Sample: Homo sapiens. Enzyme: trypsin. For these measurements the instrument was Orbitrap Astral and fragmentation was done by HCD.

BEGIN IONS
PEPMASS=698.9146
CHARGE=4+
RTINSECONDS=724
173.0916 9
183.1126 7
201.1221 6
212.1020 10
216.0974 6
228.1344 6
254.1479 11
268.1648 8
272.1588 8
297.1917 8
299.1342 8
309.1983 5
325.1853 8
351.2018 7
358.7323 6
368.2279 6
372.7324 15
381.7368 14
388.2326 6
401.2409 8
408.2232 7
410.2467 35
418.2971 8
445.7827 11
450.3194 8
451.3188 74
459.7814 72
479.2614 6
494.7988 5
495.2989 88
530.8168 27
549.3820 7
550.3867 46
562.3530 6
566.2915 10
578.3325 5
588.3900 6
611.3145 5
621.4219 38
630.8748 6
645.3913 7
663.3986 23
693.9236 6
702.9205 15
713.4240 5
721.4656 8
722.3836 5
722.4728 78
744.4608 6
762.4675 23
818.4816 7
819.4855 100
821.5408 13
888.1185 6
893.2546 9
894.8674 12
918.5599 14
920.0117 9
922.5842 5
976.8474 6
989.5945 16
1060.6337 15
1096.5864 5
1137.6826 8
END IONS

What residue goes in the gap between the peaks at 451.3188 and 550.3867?
Gap 99.0679: valine (V), residue mass 99.0684.

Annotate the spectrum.
y_1 +K[+304.2071] 451.32, y_2 +V 550.39, y_3 +A 621.42, y_4 +T 722.47, y_5 +V 821.54, y_6 +T 922.58, y_8 +TN 1137.68, y_11^2 +PGL 702.92, b_1 +[+304.2071]-L 418.30, b_3 +SG 562.35, b_4 +T 663.40, b_5 +V 762.47, b_6 +G 819.49, b_7 +V 918.56, b_8 +A 989.59, b_9 +A 1060.63, y_11-H2O^2 693.92, b_4-H2O 645.39, b_5-H2O 744.46, TA internal 173.09, TV-H2O internal 183.11, TV internal 201.12, GPG internal 212.10, TN internal 216.10, GVA internal 228.13, AVT-H2O internal 254.15, PGL internal 268.16, AVT internal 272.16, GPGL internal 325.19

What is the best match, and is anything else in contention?
[+304.2071]-LSGTVGVAAVTAGPGLTNTVTAVK[+304.2071]
How sure: almost certain
Other contenders: none

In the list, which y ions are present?
y1, y2, y3, y4, y5, y6, y8 and y11.

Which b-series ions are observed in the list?
b1, b3, b4, b5, b6, b7, b8 and b9.

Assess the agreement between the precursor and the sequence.
With a calculated m/z of 698.9149, the error comes to -0.4 ppm.

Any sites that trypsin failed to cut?
Count: 0.